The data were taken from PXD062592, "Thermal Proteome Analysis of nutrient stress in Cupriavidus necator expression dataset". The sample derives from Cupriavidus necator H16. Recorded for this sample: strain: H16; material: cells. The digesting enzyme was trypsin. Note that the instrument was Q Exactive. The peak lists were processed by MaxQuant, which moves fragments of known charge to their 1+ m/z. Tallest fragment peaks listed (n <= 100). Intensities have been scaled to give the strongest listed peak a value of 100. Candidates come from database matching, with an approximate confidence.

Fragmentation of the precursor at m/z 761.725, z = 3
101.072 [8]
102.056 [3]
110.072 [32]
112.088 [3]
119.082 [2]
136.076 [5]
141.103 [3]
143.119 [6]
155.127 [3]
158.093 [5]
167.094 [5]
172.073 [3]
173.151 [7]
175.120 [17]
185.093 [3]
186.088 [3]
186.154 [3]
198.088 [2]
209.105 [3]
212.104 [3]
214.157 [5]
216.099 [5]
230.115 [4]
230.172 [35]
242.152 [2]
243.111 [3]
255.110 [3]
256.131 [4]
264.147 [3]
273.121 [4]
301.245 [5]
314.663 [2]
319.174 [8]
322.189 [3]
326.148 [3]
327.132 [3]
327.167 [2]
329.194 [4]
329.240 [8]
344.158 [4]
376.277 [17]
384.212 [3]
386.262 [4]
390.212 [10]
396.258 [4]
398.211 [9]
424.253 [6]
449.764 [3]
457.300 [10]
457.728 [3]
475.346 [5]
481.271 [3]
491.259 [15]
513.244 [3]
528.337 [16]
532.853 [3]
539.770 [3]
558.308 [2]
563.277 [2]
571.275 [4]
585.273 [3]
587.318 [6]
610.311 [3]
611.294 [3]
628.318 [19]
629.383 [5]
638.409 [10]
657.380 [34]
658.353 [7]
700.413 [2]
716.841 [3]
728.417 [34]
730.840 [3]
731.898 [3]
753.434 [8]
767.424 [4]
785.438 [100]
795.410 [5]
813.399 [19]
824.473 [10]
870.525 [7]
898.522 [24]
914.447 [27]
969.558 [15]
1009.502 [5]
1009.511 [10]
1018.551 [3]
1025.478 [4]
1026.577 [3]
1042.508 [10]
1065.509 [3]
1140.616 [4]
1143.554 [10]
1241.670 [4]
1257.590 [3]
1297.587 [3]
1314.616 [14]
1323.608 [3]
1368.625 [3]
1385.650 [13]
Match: (tmt)-VGAAEAGIAGNTQTGQHTAGSR (confident, 99%)
Calculated mass: 2282.1566 Da
Matched intensity: 74%
Cleavages seen: 19 of 21
Protein: Carbohydrate-binding family V/XII (H16_A3358, Q0K6E4)
Protein positions: 673-694
Protein's organism: Cupriavidus necator
Residues whose order the peaks leave open: G15-Q16, G20-S21
Peak identities: 101.072 is immonium Q; 102.056 is immonium E; 110.072 is immonium H; 112.088 is immonium R-NH3; 158.093 is y1-NH3; 172.073 is int(GN); 175.120 is y1; 186.088 is int(GQ); 198.088 is int(NT-H2O); 212.104 is int(TQ-H2O); 216.099 is int(NT); 230.115 is int(TQ); 230.172 is cleaved tag; 242.152 is int(AGI); 243.111 is int(AGN); 255.110 is int(GNT-H2O); 273.121 is int(GNT); 301.245 is a1; 314.663 is y6(2+); 319.174 is y3; 326.148 is int(NTQ-H2O); 329.240 is b1; 344.158 is int(NTQ); 386.262 is b2; 390.212 is y4; 457.300 is b3; 457.728 is y9(2+); 491.259 is y5; 513.244 is y10-NH3(2+); 528.337 is b4; 563.277 is y11-H2O(2+); 610.311 is y6-H2O; 611.294 is y6-NH3; 628.318 is y6; 629.383 is a5; 657.380 is b5; 728.417 is b6; 767.424 is b7-H2O; 785.438 is b7; 813.399 is y8; 870.525 is a8; 898.522 is b8; 914.447 is y9; 969.558 is b9; 1025.478 is y10-NH3; 1026.577 is b10; 1042.508 is y10; 1140.616 is b11; 1143.554 is y11; 1241.670 is b12; 1257.590 is y12; 1297.587 is y13-NH3; 1314.616 is y13; 1368.625 is y14-NH3; 1385.650 is y14